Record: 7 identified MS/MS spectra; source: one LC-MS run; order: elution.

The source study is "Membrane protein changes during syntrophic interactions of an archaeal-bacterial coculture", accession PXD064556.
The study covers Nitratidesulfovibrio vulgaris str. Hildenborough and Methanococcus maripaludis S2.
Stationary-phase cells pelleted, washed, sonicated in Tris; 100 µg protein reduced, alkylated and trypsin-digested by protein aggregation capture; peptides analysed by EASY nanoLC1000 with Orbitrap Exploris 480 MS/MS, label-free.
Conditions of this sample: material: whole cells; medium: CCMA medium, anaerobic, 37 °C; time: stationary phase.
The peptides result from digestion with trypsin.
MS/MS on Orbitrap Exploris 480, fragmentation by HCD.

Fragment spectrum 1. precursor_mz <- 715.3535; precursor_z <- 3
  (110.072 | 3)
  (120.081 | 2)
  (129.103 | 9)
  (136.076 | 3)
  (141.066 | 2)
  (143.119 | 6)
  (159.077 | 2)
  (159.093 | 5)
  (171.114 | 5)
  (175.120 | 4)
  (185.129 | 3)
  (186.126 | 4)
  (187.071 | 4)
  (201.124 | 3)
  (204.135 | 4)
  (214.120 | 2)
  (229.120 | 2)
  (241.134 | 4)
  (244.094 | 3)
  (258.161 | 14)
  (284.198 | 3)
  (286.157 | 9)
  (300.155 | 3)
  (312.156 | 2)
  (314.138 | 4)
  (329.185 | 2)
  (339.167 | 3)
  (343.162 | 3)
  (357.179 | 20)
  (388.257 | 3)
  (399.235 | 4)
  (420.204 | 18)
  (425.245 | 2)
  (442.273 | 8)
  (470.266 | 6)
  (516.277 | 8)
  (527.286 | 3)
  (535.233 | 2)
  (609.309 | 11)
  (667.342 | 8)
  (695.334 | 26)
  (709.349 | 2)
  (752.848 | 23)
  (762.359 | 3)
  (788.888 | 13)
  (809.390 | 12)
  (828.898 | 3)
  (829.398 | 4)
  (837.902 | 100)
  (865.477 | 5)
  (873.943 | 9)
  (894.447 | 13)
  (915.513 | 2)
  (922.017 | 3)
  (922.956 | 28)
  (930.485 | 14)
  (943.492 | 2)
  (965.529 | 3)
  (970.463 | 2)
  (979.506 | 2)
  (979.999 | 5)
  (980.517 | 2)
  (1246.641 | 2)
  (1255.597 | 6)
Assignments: 143.119 [internal-LG-CO], 159.077 [a2+], 171.114 [internal-LG], 175.120 [y1+], 187.071 [b2+], 201.124 [internal-DL-CO], 229.120 [internal-DL], 244.094 [internal-GDA], 284.198 [internal-LGI], 300.155 [b3+], 329.185 [a4+], 339.167 [b4-H2O+], 343.162 [internal-GLDG], 357.179 [b4+], 420.204 [y4+], 470.266 [b5+], 516.277 [y10++], 527.286 [b6+], 535.233 [y5+], 609.309 [y12++], 695.334 [y14++], 709.349 [prec-H2O+++], 752.848 [y15++], 762.359 [y8+], 809.390 [y16++], 828.898 [y17-H2O++], 829.398 [y17-H2O++ isotope], 837.902 [y17++], 894.447 [y18++], 922.956 [y19++], 979.506 [y20++], 979.999 [y20++ isotope]
Sequence: ADLGIGLDGDADRLGAVDGMGR
ID confidence: 99%
PTMs: none
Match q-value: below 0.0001
Residues whose order the peaks leave open: A1-D2, G9-D10, A11-D12, R13-L14, G15-V17, G19-G21

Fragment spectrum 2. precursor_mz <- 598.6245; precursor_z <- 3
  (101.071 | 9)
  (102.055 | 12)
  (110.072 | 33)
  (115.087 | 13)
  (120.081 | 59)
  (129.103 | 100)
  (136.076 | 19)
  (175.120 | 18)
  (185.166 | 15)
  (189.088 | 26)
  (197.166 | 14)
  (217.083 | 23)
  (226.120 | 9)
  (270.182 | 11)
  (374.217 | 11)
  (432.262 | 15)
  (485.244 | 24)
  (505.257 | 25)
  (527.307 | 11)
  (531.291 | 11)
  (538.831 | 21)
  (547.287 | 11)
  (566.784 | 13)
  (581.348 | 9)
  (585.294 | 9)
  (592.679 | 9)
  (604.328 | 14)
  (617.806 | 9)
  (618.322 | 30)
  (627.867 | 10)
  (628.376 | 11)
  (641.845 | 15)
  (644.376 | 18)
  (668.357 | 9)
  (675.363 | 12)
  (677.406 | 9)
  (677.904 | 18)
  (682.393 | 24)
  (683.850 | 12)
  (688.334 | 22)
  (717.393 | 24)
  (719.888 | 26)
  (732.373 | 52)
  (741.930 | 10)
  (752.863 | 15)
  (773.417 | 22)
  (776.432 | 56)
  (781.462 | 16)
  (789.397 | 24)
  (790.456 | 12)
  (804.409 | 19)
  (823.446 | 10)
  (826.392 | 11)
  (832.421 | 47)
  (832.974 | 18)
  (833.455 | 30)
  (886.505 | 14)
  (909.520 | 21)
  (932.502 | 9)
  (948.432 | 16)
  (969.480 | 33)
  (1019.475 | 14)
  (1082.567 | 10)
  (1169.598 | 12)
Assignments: 102.055 [immonium E], 120.081 [immonium F], 175.120 [y1+], 189.088 [a2+], 217.083 [b2+], 374.217 [y4+], 505.257 [y5+], 531.291 [y10-H2O++], 604.328 [y6+], 675.363 [y7+], 683.850 [y13++], 732.373 [y14++], 789.397 [y15++], 804.409 [y8+], 932.502 [y9+]
Sequence: SENPAESFKEAVMAAGR
ID confidence: 99%
PTMs: none
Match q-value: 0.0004
Residues whose order the peaks leave open: S1-E2, A5-F8, A14-G16

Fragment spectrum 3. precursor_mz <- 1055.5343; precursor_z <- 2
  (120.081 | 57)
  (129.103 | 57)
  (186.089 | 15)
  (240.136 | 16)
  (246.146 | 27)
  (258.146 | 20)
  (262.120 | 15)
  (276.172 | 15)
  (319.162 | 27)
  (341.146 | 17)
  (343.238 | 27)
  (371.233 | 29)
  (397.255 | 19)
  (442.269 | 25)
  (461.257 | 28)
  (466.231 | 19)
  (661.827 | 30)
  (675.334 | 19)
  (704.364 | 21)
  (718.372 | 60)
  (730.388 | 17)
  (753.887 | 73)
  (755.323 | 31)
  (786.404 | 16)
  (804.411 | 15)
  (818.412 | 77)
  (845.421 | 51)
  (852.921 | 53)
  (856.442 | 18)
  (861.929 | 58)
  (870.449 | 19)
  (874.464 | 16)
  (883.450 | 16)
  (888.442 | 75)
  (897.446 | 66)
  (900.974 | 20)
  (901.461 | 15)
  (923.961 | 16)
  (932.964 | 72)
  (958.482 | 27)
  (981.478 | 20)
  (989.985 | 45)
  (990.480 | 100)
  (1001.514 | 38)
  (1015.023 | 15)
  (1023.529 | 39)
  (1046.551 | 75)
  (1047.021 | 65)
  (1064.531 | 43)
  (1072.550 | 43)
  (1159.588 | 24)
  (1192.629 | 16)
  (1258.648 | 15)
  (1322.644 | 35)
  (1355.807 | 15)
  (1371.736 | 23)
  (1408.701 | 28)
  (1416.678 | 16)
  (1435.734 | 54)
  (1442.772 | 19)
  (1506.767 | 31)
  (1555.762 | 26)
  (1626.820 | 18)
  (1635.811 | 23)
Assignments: 186.089 [internal-AN], 240.136 [internal-VAS-H2O], 246.146 [y2+], 258.146 [internal-VAS], 397.255 [b4-CH4SO+], 461.257 [b4+], 661.827 [b13++], 675.334 [y7+], 718.372 [b14++], 730.388 [b7+], 753.887 [b15++], 818.412 [b16++], 845.421 [b8+], 852.921 [b17-H2O++], 861.929 [b17++], 888.442 [b18-H2O++], 897.446 [b18++], 923.961 [b19-H2O++], 932.964 [b19++], 981.478 [b20-NH3++], 989.985 [b20++], 990.480 [b20++ isotope], 1001.514 [b10+], 1023.529 [prec-CH4SO++], 1047.021 [prec-NH3++], 1072.550 [b11+], 1159.588 [b12+], 1258.648 [b13-CH4SO+], 1322.644 [b13+], 1371.736 [b14-CH4SO+], 1435.734 [b14+], 1442.772 [b15-CH4SO+], 1506.767 [b15+], 1635.811 [b16+]
Sequence: KGM(+15.99)KPTADGVASYLAESAANL
ID confidence: 99%
PTMs: oxidation on M3
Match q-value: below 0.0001
Residues whose order the peaks leave open: K1-K4, P5-A7, G9-V10

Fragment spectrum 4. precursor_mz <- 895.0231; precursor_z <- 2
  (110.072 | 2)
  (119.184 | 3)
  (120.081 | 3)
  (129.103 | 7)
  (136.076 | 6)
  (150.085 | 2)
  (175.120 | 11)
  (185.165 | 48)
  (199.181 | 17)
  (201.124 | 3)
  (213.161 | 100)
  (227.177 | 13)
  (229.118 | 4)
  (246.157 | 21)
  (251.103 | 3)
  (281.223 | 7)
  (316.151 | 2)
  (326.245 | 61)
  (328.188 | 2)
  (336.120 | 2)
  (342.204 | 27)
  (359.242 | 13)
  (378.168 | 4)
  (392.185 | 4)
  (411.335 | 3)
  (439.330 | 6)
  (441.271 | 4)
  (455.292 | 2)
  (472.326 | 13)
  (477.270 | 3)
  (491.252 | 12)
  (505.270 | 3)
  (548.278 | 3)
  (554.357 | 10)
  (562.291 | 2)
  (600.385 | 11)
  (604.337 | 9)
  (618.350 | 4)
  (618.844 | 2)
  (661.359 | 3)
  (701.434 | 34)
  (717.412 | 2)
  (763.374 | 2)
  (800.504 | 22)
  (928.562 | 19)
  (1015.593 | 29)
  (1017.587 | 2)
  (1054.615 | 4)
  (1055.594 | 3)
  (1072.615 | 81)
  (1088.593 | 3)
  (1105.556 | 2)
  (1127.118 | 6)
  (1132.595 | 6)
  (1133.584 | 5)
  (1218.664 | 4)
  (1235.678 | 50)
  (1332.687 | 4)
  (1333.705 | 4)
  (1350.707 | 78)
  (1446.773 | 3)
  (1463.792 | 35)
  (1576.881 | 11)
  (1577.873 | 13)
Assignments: 136.076 [immonium Y], 175.120 [y1+], 185.165 [a2+], 199.181 [internal-II-CO], 201.124 [internal-VT], 213.161 [b2+], 227.177 [internal-II], 229.118 [internal-ID], 246.157 [y2+], 326.245 [b3+], 336.120 [internal-DYG], 342.204 [internal-IID], 359.242 [y3+], 392.185 [internal-IDY], 411.335 [a4+], 439.330 [b4+], 455.292 [internal-IIID], 472.326 [y4+], 505.270 [internal-IIDY], 554.357 [b5+], 600.385 [y5+], 701.434 [y6+], 800.504 [y7+], 928.562 [y8+], 1015.593 [y9+], 1055.594 [y10-NH3+], 1072.615 [y10+], 1235.678 [y11+], 1332.687 [y12-H2O+], 1350.707 [y12+], 1446.773 [y13-NH3+], 1463.792 [y13+], 1576.881 [y14+], 1577.873 [y14+ isotope]
Sequence: VIIIDYGSQVTQLIAR
ID confidence: 99%
PTMs: none
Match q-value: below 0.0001
Residues whose order the peaks leave open: V1-I2

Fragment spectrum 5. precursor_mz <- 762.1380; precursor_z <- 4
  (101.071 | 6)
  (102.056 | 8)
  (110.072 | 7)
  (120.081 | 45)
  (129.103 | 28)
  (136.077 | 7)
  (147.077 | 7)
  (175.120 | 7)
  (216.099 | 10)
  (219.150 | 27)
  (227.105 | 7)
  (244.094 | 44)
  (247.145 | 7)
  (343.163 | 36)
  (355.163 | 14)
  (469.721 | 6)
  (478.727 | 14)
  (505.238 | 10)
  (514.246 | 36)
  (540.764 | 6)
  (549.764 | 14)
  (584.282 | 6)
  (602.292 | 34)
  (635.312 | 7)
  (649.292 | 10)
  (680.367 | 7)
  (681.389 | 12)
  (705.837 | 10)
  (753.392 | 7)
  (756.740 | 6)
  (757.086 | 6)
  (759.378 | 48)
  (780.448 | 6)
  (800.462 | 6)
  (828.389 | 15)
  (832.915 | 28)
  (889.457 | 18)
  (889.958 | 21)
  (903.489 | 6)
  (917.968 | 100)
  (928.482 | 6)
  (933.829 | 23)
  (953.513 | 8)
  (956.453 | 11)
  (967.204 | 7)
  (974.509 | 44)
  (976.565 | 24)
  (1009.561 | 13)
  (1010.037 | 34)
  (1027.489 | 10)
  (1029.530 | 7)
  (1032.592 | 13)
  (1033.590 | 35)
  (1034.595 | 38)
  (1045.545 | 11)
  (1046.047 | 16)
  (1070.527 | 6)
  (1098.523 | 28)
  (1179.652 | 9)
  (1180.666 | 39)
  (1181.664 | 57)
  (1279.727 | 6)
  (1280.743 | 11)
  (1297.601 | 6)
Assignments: 101.071 [immonium Q], 102.056 [immonium E], 120.081 [immonium F], 136.077 [immonium Y], 175.120 [y1+], 227.105 [internal-PE], 355.163 [internal-PEQ], 469.721 [b8-H2O++], 478.727 [b8++], 505.238 [b9-H2O++], 514.246 [b9++], 540.764 [b10-H2O++], 549.764 [b10++], 584.282 [b5-H2O+], 602.292 [b5+], 759.378 [y12++], 828.389 [b7+], 832.915 [y13++], 889.457 [y14++], 889.958 [y14++ isotope], 917.968 [y15++], 956.453 [b8+], 974.509 [y16++], 1027.489 [b9+], 1045.545 [y18++], 1046.047 [y18++ isotope], 1070.527 [a10+], 1098.523 [b10+]
Sequence: DRTQTPEQAAIGLFPNWSYAWPANRR
ID confidence: 90%
PTMs: none
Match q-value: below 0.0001
Residues whose order the peaks leave open: D1-T5, P6-E7, P15-R25

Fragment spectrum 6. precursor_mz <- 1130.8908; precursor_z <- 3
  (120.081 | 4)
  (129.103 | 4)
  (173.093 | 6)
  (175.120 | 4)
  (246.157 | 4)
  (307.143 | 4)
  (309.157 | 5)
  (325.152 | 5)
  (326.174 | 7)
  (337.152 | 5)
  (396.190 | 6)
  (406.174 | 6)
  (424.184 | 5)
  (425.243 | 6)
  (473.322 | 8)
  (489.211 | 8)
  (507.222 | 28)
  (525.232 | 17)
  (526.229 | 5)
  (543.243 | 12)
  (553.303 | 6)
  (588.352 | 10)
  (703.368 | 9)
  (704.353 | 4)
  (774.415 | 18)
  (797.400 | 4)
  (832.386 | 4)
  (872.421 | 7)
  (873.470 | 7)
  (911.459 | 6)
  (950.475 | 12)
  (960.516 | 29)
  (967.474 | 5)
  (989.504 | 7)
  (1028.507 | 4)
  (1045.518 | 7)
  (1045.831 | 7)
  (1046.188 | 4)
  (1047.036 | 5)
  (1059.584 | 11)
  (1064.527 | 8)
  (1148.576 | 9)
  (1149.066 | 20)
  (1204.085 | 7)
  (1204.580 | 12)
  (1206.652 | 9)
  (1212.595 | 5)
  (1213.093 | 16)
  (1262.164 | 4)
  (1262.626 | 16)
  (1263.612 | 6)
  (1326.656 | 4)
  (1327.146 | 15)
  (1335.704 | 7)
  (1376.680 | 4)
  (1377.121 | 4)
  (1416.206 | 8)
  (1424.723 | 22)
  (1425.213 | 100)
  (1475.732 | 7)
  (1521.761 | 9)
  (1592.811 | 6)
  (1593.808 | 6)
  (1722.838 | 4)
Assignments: 120.081 [immonium F], 173.093 [a2+], 175.120 [y1+], 246.157 [y2+], 326.174 [internal-PVE], 337.152 [b4-H2O+], 424.184 [b5-H2O+], 425.243 [internal-PVEV], 473.322 [y4+], 525.232 [b6-H2O+], 543.243 [b6+], 553.303 [internal-PVEVQ], 588.352 [y5+], 774.415 [y7+], 960.516 [y9+], 967.474 [b10+], 1059.584 [y10+], 1204.085 [y23-NH3++], 1204.580 [y23-NH3++ isotope], 1206.652 [y11+], 1212.595 [y23++], 1326.656 [y25++], 1335.704 [y12+], 1416.206 [y27-NH3++], 1424.723 [y27++], 1521.761 [y14+], 1592.811 [y15+], 1593.808 [y15+ isotope]
Sequence: EAGPSTPVEVQGFDGVVEAGEEFVSVADDKVAR
ID confidence: 99%
PTMs: none
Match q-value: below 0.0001
Residues whose order the peaks leave open: E1-T6, P7-V8, E9-V10, Q11-E18, G20-E21, S25-V26, A27-D28, K30-V31

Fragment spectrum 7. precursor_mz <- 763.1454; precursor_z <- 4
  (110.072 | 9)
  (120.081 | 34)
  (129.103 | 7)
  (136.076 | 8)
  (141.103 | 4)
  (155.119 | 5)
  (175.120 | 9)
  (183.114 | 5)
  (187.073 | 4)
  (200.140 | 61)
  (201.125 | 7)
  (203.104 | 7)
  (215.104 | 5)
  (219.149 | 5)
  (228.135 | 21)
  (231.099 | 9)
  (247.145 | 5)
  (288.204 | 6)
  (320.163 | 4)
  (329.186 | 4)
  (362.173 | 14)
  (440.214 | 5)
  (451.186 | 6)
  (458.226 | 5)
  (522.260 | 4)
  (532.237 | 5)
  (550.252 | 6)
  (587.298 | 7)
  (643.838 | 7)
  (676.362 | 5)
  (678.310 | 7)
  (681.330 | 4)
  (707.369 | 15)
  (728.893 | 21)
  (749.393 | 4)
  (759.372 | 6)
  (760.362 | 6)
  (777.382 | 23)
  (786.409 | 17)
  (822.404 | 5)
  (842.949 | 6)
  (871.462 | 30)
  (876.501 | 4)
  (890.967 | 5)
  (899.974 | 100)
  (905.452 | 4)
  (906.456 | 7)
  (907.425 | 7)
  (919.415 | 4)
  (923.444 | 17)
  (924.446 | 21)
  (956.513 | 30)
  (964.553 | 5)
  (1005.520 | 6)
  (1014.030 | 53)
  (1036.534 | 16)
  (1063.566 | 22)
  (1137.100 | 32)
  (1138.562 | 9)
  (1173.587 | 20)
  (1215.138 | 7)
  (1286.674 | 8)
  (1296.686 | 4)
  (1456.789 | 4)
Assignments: 110.072 [immonium H], 120.081 [immonium F], 136.076 [immonium Y], 175.120 [y1+], 200.140 [a2+], 203.104 [internal-TE-CO], 215.104 [internal-VD], 219.149 [internal-VF-CO], 228.135 [b2+], 231.099 [internal-TE], 247.145 [internal-VF], 320.163 [internal-YGV], 329.186 [b3+], 362.173 [internal-FVD], 440.214 [b4-H2O+], 451.186 [internal-TEYG], 458.226 [b4+], 587.298 [y9++], 643.838 [y10++], 676.362 [y18+++], 678.310 [b6+], 707.369 [y5+], 728.893 [y12++], 759.372 [b7-H2O+], 760.362 [b7-NH3+], 777.382 [b7+], 786.409 [y13++], 822.404 [y6+], 842.949 [y14++], 871.462 [y15++], 890.967 [y16-H2O++], 899.974 [y16++], 907.425 [b8-NH3+], 923.444 [y7+], 924.446 [b8+], 956.513 [y17++], 1005.520 [b9-H2O+], 1014.030 [y18++], 1036.534 [y8+], 1063.566 [y19++], 1137.100 [y20++], 1138.562 [b10+], 1173.587 [y9+], 1215.138 [y22++], 1286.674 [y10+], 1296.686 [y23++], 1456.789 [y12+]
Sequence: NITEYGVFVDLGGLDGLLHITDMSWKR
ID confidence: 99%
PTMs: none
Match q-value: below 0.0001
Residues whose order the peaks leave open: N1-I2, G16-L17, M23-K26